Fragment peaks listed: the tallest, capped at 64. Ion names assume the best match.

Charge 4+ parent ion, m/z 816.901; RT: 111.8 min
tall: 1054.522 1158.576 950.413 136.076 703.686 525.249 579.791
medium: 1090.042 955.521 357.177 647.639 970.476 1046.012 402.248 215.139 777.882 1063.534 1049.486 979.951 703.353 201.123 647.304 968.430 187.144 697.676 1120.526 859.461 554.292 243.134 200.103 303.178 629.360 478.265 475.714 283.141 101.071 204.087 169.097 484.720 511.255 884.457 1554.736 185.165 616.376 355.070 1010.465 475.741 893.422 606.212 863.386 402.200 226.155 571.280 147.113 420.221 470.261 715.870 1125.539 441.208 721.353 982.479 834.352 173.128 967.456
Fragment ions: 101.071: imm. Q; 136.076: imm. Y; 169.097: internal AP; 173.128: a2; 187.144: internal TL-CO; 201.123: b2; 215.139: internal TL; 283.141: internal PAN; 303.178: y2; 402.200: b4; 402.248: y3; 441.208: internal PANSA; 554.292: internal PANSAL; 571.280: y10-NH3 2+; 579.791: y10 2+; 616.376: y5; 777.882: y14-H2O 2+; 859.461: y7; 863.386: b9-H2O; 950.413: b10-H2O; 968.430: b10; 970.476: y18-H2O 2+; 1049.486: b11-H2O; 1054.522: y20-H2O 2+; 1063.534: y20 2+; 1090.042: y21-H2O 2+; 1120.526: b12-H2O; 1158.576: y10; 1554.736: y14-H2O
Putative peptide: ISNSATYSGSVAPANSALGQTQPSDQDTLVQR as its M+1 isotope
Posterior probability: 90%
Other possibilities: n/a
PTMs: none | Intensity explained: 57% | Bond coverage: 9 of 31 | Protein match: PDZ and LIM domain protein 5 (PDLIM5, Q96HC4) | Protein positions: 376-407 | Order taken from the database: I1-S2, N3-S4, A5-S10, V11-A12, P13-Q22, P23-D25, Q26-D27, T28-L29, Q31-R32

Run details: The sample was taken from Homo sapiens. Conditions of this sample: material: cells; strain: 143B.TK- and its rho0 derivative (mixed); method: SILAC labelling, Q Exactive; silac mix: rho0 cells versus parental 143B.TK- cells. The protease here was trypsin. MS2 fragmentation method: HCD.